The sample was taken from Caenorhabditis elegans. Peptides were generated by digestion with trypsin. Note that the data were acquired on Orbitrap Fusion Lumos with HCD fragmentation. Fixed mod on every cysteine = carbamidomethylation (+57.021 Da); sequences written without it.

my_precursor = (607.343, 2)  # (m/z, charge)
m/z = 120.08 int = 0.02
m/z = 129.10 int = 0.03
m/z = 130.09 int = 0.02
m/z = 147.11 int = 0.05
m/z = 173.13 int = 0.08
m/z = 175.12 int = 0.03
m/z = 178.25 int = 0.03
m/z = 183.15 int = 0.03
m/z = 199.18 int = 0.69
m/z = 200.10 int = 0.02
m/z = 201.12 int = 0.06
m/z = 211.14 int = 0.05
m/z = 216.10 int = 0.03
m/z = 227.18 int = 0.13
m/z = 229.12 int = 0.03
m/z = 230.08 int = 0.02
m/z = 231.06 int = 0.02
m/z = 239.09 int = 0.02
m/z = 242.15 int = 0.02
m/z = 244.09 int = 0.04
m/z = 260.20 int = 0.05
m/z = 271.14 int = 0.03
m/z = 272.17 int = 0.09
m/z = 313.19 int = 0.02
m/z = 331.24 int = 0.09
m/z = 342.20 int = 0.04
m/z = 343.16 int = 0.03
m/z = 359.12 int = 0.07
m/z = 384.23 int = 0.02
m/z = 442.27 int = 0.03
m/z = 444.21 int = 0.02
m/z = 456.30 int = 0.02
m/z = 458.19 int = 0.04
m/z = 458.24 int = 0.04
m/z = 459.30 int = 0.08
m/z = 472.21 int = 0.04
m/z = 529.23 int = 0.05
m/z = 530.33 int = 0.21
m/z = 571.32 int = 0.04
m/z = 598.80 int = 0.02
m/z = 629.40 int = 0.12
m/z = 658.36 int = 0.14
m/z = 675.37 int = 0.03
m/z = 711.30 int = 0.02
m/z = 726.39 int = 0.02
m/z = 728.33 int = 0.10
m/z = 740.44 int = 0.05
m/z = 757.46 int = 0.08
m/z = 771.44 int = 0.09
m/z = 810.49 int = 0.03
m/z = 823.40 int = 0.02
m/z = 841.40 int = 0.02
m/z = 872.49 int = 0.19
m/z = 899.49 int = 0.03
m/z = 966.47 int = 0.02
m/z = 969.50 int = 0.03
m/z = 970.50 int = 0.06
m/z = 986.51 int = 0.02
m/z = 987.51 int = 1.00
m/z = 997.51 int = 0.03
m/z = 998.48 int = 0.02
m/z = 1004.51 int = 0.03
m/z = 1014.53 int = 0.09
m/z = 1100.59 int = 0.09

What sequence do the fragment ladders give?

The precursor, m/z 607.343 with charge state 2+, has neutral mass 1212.671 Da.

y series, reading in from the C-terminus, initial value water plus a proton (19.018):
y1 147.11: +128.09 = K
y2 260.20: +113.09 = L/I
y3 331.24: +71.04 = A
y4 459.30: +128.06 = Q
y5 530.33: +71.03 = A
y6 629.40: +99.07 = V
y7 757.46: +128.06 = Q
y8 872.49: +115.03 = D
y9 987.51: +115.02 = D
y10 1100.59: +113.08 = L/I
From the final y ion to the full peptide (MH+): 113.09 = L/I

b-ion series, N-terminus onward, starting at 1.007 (a proton):
b2 227.18: +226.17 = possibly L/I + L/I
b3 342.20: +115.02 = D

Sequence matched: LIDDQVAQALK (theoretical mass 1212.671 Da). The ladders do not distinguish L from I.

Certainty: confident
Identified fragments: 129.10 is y1-18, 130.09 is y1-17, 147.11 is y1, 199.18 is a2, 200.10 is AQ internal, 201.12 is ID-28 internal, 216.10 is DQ-28 internal, 227.18 is b2, 229.12 is ID internal, 231.06 is DD internal, 244.09 is DQ internal, 260.20 is y2, 271.14 is AQA internal, 313.19 is QAL internal, 331.24 is y3, 342.20 is b3, 343.16 is DQV internal, 359.12 is DDQ internal, 442.27 is y4-17, 458.19 is DDQV internal, 459.30 is y4, 530.33 is y5, 629.40 is y6, 740.44 is y7-17, 757.46 is y7, 872.49 is y8, 969.50 is y9-18, 970.50 is y9-17, 987.51 is y9, 1100.59 is y10